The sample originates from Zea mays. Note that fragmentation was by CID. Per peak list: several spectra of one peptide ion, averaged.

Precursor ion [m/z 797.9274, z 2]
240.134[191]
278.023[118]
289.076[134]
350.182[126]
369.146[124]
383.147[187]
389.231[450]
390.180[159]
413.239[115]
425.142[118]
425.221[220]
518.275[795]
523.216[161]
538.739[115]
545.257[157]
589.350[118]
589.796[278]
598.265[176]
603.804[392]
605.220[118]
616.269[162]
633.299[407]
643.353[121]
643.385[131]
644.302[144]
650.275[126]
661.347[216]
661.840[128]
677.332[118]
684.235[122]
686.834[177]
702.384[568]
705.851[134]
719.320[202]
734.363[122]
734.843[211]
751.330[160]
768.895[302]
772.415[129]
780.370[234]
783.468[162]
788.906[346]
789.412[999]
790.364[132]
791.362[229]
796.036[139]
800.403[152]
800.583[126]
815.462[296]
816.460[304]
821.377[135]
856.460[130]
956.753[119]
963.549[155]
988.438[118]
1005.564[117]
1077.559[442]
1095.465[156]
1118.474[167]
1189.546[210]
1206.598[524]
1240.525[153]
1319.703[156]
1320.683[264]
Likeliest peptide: RPYSVVLFDEIEK, 99%
Elemental formula: C74H115N17O22 | Intensity explained: 43% | Bonds covered: 5 of 12
Peak assignments:
mz,ion
389.231,y3
518.275,y4
603.804,b10(2+)
616.269,y5-NH3
633.299,y5
702.384,b6
780.370,y6
788.906,prec-H2O(2+)
789.412,prec-NH3(2+)
815.462,b7
816.460,b7 13C
1077.559,b9
1206.598,b10